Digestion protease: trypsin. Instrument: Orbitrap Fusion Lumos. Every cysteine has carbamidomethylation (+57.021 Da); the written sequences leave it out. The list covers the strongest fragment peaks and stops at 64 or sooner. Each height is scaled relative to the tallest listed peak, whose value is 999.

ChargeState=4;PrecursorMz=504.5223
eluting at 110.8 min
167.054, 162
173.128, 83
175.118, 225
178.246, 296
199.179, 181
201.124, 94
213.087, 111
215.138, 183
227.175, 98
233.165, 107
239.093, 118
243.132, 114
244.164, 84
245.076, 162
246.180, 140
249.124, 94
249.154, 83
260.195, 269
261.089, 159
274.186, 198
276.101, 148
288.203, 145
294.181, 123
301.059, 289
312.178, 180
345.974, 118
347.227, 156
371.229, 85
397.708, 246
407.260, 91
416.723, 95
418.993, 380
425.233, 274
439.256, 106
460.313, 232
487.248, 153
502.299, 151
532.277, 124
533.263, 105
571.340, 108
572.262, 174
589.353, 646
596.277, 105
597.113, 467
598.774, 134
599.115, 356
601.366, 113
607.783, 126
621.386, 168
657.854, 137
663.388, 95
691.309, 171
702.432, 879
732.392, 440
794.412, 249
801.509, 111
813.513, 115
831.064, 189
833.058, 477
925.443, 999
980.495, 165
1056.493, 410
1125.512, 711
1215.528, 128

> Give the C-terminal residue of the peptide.
It is lysine (K).

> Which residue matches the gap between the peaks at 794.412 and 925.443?
The gap is 131.031, which matches methionine (M), residue mass 131.040.

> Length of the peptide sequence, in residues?
Length: 18 residues.

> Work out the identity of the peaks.
246.180: y2; 347.227: y3; 460.313: y4; 589.353: y5; 702.432: y6; 801.509: y7; 794.412: b7; 397.708: b7++; 925.443: b8; 1056.493: b9; 572.262: b10++; 607.783: b11++; 571.340: y5-H2O; 1125.512: b10-H2O; 598.774: b11-H2O++; 371.229: internal SAVL

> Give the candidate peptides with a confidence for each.
KGQHLTEMMSAVLELTVK
Reliability: high

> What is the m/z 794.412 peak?
The annotation at m/z 794.412 is b7, which stands for the first 7 residues (KGQHLTE), charge 1+.